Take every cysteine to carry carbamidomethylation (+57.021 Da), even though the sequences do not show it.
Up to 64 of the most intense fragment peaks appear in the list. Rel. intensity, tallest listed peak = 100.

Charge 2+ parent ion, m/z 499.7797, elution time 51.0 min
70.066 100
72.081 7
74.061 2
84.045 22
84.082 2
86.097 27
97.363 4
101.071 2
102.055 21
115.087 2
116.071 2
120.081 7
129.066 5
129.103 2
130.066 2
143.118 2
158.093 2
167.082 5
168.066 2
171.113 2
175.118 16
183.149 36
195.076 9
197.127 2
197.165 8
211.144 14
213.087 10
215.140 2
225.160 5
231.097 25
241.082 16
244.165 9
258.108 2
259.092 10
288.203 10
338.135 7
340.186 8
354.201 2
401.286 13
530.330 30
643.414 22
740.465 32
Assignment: EEPLEILR
Confidence: 99%
Other candidates: none in contention
Mods: none
Chemical formula: C44H75N11O15
Calculated mass: 997.5444 Da
Error: +0.4 ppm
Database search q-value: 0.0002
Measured neutral mass: 997.545 Da
Residues whose order the peaks leave open: none
Assigned peaks:
70.066 100 imm(P)
72.081 7 ?
74.061 2 ?
84.045 22 imm(E-H2O)
84.082 2 ?
86.097 27 imm(L/I)
97.363 4 ?
101.071 2 ?
102.055 21 a1
115.087 2 ?
116.071 2 ?
120.081 7 ?
129.066 5 ?
129.103 2 ?
130.066 2 ?
143.118 2 ?
158.093 2 y1-NH3
167.082 5 ?
168.066 2 ?
171.113 2 ?
175.118 16 y1
183.149 36 internal PL-CO
195.076 9 ?
197.127 2 ?
197.165 8 ?
211.144 14 internal PL
213.087 10 ?
215.140 2 ?
225.160 5 ?
231.097 25 a2
241.082 16 b2-H2O
244.165 9 ?
258.108 2 ?
259.092 10 b2
288.203 10 y2
338.135 7 b3-H2O
340.186 8 internal EPL
354.201 2 ?
401.286 13 y3
530.330 30 y4
643.414 22 y5
740.465 32 y6

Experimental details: The analysed material came from Escherichia coli. Digestion protease: trypsin. Instrument = Q Exactive.